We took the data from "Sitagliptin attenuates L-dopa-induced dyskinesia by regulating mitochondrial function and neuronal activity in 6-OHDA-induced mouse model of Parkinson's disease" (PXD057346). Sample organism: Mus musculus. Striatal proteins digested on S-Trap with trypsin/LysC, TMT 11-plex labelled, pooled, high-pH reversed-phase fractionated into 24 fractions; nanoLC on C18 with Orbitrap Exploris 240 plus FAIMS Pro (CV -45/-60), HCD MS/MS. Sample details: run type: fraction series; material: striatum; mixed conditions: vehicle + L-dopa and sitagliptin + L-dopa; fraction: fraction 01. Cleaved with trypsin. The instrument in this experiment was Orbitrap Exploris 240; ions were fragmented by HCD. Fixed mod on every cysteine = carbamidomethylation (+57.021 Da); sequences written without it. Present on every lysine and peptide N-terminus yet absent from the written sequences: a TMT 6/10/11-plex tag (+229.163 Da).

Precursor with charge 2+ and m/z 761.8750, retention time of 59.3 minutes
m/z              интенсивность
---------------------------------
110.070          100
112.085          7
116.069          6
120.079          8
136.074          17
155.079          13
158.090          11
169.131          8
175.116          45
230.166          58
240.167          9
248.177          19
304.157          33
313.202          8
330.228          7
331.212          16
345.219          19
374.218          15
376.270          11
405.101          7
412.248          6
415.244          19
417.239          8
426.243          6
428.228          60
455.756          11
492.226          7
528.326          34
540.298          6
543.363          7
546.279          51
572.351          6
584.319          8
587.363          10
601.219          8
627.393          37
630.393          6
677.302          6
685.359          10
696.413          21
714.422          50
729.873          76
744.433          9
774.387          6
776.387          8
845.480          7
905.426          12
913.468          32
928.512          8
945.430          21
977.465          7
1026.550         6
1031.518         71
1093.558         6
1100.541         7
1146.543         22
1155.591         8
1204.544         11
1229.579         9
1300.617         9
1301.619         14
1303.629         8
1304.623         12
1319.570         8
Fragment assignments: imm(R-NH3) 112.085; y1-NH3 158.090; y1 175.116; cleaved tag 230.166; y2 304.157; b2-CH4SO 428.228; b2 492.226; y4 546.279; b4-CH4SO 584.319; b5-CH4SO 685.359; p-CH4SO^2+ 729.873; y6 774.387; b7-CH4SO 913.468; b7 977.465; b8-CH4SO 1026.550; y9 1031.518; y10 1146.543; b9-CH4SO 1155.591
Likeliest peptide: M(+15.99)N(+0.98)GVTLDLEER 99%
Precursor error: -12.7 ppm; Intensity explained: 44%; Bond coverage: 6 of 10; Precursor neutral mass: 1521.735 Da; Residues the ladder does not order: G3-T5, L6-D7, L8-E9